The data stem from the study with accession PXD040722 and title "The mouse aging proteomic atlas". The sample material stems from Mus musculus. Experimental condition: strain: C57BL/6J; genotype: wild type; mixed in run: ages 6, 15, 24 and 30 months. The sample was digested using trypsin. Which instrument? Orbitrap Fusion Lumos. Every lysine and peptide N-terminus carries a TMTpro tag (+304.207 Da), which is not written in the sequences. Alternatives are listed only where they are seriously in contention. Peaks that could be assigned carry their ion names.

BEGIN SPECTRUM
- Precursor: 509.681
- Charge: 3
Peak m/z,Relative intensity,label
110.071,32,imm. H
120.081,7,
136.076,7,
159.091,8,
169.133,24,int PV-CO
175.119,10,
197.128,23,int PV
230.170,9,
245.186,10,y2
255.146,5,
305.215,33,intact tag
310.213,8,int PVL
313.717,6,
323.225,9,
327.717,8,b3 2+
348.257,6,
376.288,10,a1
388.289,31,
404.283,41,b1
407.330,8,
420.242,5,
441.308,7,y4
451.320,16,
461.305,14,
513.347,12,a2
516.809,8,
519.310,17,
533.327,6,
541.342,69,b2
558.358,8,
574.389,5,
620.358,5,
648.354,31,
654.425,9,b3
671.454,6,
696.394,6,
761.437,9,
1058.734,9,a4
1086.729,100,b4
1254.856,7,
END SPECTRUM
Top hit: VHLKPVLL
Est. probability: 95%
Elemental formula: C61[13C]14H129N13[15N]4O15; Calculated monoisotopic mass: 1526.0205 Da; Bonds covered: 5 of 7; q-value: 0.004; Species: Mus musculus; Neutral mass: 1526.021 Da; Cleavage: one end was not made by the enzyme; Stretches of unproven order: P5-V6